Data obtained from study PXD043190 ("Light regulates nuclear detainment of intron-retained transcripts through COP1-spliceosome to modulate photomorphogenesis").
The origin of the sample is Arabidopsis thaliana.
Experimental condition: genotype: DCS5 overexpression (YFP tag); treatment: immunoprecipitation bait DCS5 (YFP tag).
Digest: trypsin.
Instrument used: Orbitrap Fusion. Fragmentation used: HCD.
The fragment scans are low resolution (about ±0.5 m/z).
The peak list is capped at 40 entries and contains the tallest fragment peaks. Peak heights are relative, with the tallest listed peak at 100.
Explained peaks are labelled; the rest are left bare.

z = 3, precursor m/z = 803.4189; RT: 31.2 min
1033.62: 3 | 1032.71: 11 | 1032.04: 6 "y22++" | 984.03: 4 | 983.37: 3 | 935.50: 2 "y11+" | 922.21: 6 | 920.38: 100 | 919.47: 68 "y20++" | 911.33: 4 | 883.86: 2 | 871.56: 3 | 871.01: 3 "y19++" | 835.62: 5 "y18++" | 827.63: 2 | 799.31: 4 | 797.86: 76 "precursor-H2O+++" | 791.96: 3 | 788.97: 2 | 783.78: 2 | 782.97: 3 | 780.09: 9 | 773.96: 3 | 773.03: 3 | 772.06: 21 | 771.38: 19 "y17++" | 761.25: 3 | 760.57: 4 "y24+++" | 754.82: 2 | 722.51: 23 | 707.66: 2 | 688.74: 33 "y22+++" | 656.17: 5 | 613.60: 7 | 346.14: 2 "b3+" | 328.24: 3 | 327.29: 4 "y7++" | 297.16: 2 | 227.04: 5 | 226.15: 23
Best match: EDTPKPAQPGQAPRPAGGAPAAPRA, 90%
Mods: none
Elemental formula: C103H166N34O33
Calculated mass: 2407.2357 Da
Explained intensity: 46%
Bond coverage: 8 of 24
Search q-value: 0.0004
Neutral mass: 2407.235 Da
Order taken from the database: D2-T3, P4-K5, P9-R14, P15-G18, A19-A25